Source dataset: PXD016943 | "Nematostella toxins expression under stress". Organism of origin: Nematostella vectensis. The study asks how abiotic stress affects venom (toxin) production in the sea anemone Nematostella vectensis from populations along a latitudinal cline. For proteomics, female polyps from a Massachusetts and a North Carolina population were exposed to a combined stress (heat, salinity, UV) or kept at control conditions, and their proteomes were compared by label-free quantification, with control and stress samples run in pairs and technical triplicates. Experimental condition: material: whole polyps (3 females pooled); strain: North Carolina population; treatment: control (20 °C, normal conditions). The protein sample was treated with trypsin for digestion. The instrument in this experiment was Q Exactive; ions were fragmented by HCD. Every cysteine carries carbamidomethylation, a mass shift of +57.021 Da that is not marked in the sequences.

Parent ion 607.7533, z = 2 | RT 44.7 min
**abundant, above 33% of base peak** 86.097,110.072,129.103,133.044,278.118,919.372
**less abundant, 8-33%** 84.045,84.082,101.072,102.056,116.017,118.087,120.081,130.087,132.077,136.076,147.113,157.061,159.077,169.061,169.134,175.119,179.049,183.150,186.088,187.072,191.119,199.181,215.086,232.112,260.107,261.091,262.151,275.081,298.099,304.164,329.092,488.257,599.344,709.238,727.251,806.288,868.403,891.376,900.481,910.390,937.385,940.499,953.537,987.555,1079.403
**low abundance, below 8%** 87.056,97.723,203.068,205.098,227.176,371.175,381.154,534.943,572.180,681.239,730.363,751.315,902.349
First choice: EGCNEHPICV (99%)
Modified residues: only the fixed ones
Elemental formula: C48H75N15O18S2
Calculated mass: 1213.4856 Da
Mass error: +5.3 ppm
Intensity explained: 54%
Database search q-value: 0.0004
Protein: protein disulfide-isomerase (NEMVEDRAFT_v1g117546, A7SGL1)
Position in protein: 277-286
Taxon: Nematostella vectensis
Measured neutral mass: 1213.492 Da
Peptide ends: one end was not made by the enzyme
Stretches of unproven order: E1-G2, N4-H6, P7-I8
Fragment assignments: 133.044 is imm C(cam), 278.118 is y2, 86.097 is imm L/I, 110.072 is imm H, 919.372 is b8-H2O, 84.045 is imm E-H2O, 329.092 is b3-H2O, 709.238 is b6-H2O, 118.087 is y1, 260.107 is y2-H2O, 102.056 is a1, 488.257 is y4, 169.061 is b2-H2O, 806.288 is b7-H2O, 868.403 is y7, 937.385 is b8, 187.072 is b2, 727.251 is b6, 159.077 is a2, 1079.403 is b9-H2O, 87.056 is imm N, 381.154 is internal-NEH, 572.180 is b5-H2O, 371.175 is internal-PIC